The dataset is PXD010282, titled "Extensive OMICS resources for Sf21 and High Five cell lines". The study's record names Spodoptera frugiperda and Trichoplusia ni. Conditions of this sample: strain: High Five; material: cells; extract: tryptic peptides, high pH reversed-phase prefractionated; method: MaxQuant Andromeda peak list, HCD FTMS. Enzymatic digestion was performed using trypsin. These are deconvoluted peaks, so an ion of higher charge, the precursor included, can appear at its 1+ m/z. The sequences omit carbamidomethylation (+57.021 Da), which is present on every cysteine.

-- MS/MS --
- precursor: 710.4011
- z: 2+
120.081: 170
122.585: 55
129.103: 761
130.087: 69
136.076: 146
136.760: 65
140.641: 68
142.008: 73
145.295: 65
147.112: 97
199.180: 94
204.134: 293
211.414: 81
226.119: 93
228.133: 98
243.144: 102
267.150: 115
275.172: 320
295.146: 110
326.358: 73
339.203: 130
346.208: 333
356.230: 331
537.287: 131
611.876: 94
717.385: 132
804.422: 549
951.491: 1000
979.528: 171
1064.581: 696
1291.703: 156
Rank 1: KNILFSGTNVAAGK
Match probability: 0.99
PTMs: none
Elemental formula: C63H106N18O19
Theoretical neutral mass: 1418.7882 Da
Bonds covered: 10 of 13
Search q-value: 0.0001
Fragment assignments: 951.491 y10 | 129.103 y1-H2O | 1064.581 y11 | 804.422 y9 | 346.208 y4 | 356.230 b3 | 275.172 y3 | 204.134 y2 | 120.081 imm F | 1291.703 y13 | 717.385 y8 | 339.203 b3-NH3 | 243.144 b2 | 228.133 internal-NI | 147.112 y1 | 226.119 b2-NH3 | 130.087 y1-NH3